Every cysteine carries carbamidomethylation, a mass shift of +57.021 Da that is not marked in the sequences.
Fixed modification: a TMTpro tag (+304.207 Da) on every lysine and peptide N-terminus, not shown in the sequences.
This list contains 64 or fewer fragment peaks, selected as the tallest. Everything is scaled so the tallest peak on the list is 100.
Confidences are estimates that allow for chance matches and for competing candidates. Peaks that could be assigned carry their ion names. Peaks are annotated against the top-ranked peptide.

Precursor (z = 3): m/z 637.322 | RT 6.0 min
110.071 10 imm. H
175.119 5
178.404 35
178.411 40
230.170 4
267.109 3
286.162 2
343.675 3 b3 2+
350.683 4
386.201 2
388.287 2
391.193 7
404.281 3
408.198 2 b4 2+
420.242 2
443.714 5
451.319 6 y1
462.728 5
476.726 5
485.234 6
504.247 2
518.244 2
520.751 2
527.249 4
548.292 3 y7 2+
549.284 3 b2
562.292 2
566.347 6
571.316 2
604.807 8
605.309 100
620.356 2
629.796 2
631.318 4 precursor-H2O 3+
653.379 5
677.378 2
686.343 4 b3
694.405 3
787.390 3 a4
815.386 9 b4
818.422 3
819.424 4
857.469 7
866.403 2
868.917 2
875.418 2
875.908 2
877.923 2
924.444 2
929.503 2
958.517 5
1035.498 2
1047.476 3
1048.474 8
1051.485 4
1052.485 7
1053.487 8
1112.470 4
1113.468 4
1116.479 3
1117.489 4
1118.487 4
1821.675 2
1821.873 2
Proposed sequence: EDHENSQNNSK
Confidence: 90%
Runners-up: n/a
Bonds covered: 4 of 10
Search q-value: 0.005
Neutral mass: 1908.944 Da

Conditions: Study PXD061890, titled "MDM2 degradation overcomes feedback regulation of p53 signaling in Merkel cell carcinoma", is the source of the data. The analysed material came from Homo sapiens. Digestion of the proteins employed trypsin. Fragmentation was carried out by HCD, with Orbitrap Fusion Lumos as the instrument.